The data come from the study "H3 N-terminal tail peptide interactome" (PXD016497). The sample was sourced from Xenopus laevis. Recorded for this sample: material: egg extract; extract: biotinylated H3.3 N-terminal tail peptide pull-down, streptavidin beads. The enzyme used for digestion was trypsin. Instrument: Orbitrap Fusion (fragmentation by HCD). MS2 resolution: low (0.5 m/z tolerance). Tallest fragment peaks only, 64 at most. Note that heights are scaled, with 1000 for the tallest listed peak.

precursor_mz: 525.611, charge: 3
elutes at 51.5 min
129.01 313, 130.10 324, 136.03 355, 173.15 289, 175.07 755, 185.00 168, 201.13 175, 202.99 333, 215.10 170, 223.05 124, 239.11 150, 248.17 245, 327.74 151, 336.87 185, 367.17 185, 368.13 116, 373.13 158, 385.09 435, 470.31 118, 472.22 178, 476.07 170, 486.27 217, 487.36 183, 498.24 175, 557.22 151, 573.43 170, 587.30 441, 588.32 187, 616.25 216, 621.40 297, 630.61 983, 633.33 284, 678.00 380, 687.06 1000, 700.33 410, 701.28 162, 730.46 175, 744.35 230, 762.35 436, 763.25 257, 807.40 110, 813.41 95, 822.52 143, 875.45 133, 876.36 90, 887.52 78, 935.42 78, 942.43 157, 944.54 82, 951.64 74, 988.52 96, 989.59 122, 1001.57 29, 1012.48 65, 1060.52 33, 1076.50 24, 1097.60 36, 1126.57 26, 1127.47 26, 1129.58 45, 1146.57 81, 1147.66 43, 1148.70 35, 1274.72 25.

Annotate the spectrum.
{"129.01": "y1-H2O", "130.10": "y1-NH3", "175.07": "a2", "185.00": "b2-H2O", "202.99": "b2", "248.17": "y2", "367.17": "y3-H2O", "385.09": "y3", "472.22": "b8^2+", "486.27": "y4", "587.30": "b5", "588.32": "b5 13C", "616.25": "y5-NH3", "621.40": "y10-H2O^2+", "630.61": "y10^2+", "633.33": "y5", "678.00": "y11-H2O^2+", "687.06": "y11^2+", "700.33": "b6", "701.28": "b6 13C", "730.46": "y12^2+", "744.35": "y6-H2O", "762.35": "y6", "763.25": "y6 13C", "813.41": "b7", "875.45": "y7", "876.36": "y7 13C", "942.43": "b8", "988.52": "y8", "1126.57": "y9-H2O"}

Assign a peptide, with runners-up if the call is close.
DSIDRLIEFTHTK
Probability correct: 0.99

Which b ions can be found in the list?
b2, b5, b6, b7 and b8.